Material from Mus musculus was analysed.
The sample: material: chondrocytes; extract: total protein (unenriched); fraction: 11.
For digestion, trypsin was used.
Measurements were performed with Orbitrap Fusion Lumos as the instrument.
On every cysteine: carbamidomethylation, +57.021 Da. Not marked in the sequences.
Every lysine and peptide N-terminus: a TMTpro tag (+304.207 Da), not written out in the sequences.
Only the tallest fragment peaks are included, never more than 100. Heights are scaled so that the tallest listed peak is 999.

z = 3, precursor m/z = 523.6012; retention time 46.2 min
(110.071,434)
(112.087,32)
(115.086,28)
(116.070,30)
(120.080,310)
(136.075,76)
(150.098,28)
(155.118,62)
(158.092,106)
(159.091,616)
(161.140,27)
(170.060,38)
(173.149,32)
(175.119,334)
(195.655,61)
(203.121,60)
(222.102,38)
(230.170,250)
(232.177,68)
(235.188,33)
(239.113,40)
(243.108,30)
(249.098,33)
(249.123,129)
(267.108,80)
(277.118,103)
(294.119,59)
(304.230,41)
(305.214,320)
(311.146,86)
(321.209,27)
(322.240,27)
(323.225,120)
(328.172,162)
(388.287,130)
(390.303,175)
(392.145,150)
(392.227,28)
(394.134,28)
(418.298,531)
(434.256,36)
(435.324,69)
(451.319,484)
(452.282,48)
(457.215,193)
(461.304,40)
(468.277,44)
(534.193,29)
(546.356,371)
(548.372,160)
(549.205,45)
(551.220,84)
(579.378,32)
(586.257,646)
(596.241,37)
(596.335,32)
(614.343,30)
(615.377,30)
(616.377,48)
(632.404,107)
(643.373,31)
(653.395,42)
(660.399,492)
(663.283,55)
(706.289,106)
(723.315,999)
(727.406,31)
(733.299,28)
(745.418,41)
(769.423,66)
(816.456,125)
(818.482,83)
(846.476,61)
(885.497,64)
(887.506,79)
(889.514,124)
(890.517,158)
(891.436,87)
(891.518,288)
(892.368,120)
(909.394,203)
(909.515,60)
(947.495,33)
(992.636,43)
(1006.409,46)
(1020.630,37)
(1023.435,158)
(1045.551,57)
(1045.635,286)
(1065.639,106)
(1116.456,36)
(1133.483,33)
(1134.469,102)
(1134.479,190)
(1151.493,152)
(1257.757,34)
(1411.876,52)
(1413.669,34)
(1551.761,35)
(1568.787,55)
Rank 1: IQNWHEEH[Oxidation]R (highly likely, 90%)
Elemental formula: C62[13C]7H102N20[15N]2O20
Calculated monoisotopic mass: 1567.7816 Da
Mass error: +0.1 ppm
Bonds covered: 8 of 8
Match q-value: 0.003
Protein: Radixin (Rdx, P26043)
Location: 172-180
Precursor neutral mass: 1567.782 Da
Residues the ladder does not order: none
Annotated peaks: {"imm(H)": 110.071, "imm(R-NH3)": 112.087, "y1-NH3": 158.092, "imm(W)": 159.091, "y1": 175.119, "int(HE-CO)": 239.113, "int(QN)": 243.108, "int(HE-H2O)": 249.098, "int(HE)": 267.108, "tag ion": 305.214, "y2-NH3": 311.146, "y2": 328.172, "a1": 390.303, "b1": 418.298, "y3": 457.215, "b2": 546.356, "int(HEEH[Oxidation])": 549.205, "y4": 586.257, "a3": 632.404, "b3-NH3": 643.373, "b3": 660.399, "y5-NH3": 706.289, "y5": 723.315, "a4": 818.482, "b4": 846.476, "y6-NH3": 892.368, "y6": 909.394, "y7-NH3": 1006.409, "y7": 1023.435, "y8-H2O": 1133.483, "y8-NH3": 1134.469, "y8": 1151.493, "precursor": 1568.787}